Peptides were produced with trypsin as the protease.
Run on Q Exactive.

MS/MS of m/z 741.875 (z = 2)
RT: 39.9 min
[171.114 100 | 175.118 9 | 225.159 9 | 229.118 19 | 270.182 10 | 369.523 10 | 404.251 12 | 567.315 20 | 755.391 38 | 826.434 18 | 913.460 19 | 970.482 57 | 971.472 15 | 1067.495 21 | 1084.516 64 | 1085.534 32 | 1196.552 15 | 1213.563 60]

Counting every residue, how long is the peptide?
It contains 15 residues.

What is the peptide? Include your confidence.
VAVENGSATSYGTVK
Certainty: secure
Could also be: none found

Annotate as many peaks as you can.
171.11 is b2+; 229.12 is int VE; 270.18 is b3+; 404.25 is y4+; 567.32 is y5+; 755.39 is y7+; 826.43 is y8+; 913.46 is y9+; 970.48 is y10+; 1067.50 is y11-NH3+; 1084.52 is y11+; 1196.55 is y12-NH3+; 1213.56 is y12+

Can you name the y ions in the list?
y4, y5, y7, y8, y9, y10, y11 and y12.

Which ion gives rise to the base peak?
At m/z 171.114 the ion is b2+, which denotes the first 2 residues (VA), charge 1+.